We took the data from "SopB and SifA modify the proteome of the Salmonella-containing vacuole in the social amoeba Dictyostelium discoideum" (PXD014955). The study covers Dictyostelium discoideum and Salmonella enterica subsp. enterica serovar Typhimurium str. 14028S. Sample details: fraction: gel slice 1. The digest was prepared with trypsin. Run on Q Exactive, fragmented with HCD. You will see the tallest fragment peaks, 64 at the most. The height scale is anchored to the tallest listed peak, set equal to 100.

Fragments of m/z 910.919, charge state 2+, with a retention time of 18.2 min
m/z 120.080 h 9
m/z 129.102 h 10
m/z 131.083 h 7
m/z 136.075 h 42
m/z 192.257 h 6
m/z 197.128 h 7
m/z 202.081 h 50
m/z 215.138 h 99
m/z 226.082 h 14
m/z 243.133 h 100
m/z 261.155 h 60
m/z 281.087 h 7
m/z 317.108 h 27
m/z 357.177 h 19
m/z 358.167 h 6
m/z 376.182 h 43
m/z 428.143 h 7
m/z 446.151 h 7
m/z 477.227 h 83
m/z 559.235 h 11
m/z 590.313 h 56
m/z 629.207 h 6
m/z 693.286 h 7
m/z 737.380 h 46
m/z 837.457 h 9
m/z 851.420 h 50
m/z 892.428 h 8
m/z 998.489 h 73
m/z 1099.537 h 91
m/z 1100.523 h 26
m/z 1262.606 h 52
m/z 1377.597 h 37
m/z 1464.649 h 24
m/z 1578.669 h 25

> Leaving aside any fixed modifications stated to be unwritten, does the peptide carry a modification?
No reportable modification.

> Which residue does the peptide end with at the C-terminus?
K (lysine).

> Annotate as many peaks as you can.
| m/z | ion |
|---|---|
| 261.155 | y3 |
| 376.182 | y4 |
| 477.227 | y5 |
| 590.313 | y6 |
| 737.380 | y7 |
| 851.420 | y8 |
| 998.489 | y9 |
| 1099.537 | y10 |
| 1262.606 | y11 |
| 1464.649 | y13 |
| 243.133 | b2 |
| 357.177 | b3 |
| 559.235 | b5 |
| 129.102 | y1-H2O |
| 358.167 | y4-H2O |
| 215.138 | a2 |
| 202.081 | internal-NS |
| 317.108 | internal-NSD |
| 446.151 | internal-ENSD |
| 120.080 | F immonium |
| 136.075 | Y immonium |

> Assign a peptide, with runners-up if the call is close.
- IENSDYTFNFLTDGGK, probability 99%

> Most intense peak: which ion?
m/z 243.133 = b2; the first 2 residues (IE), charge 1+.